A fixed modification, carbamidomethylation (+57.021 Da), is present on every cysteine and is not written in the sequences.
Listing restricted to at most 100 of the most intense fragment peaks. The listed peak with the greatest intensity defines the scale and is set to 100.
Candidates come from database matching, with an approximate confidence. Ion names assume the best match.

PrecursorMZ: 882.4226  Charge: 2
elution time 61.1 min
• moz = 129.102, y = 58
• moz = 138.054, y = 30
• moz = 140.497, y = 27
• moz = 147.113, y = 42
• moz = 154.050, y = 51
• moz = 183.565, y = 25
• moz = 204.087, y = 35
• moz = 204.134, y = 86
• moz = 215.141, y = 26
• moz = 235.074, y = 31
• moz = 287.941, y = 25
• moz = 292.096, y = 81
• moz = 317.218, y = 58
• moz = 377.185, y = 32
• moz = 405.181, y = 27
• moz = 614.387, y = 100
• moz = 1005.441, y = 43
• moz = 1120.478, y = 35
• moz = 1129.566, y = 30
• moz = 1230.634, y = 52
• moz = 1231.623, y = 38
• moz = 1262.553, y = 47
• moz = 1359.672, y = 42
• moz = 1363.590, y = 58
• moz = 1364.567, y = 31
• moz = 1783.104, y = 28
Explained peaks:
129.102	y1-H2O
147.113	y1
204.134	y2
235.074	b2
292.096	b3
317.218	y3
377.185	a4
405.181	b4
614.387	y6
1129.566	y10
1359.672	y12
What it could be:
1) SM[+15.9949]GLETEEQEPSIIGK: 99%
Mods: oxidation on M2 | Chemical formula: C73H122N18O30S | Theoretical neutral mass: 1762.8295 Da | Backbone bonds with an ion: 8 of 15 | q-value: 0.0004 | Protein match: Protein-glutamine gamma-glutamyltransferase E (TGM3, Q08188) | Precursor neutral mass: 1762.831 Da | Specificity: one end was not made by the enzyme | Residues whose order the peaks leave open: S1-M2, E5-T6, E7-E10, P11-I13

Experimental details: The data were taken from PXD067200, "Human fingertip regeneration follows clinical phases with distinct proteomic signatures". The material is from Homo sapiens. Sample details: material: wound fluid; clinical group: fingertip amputation wound; treatment: silicone finger cap. Peptides were generated by digestion with trypsin. Mass spectrometer used: Q Exactive HF.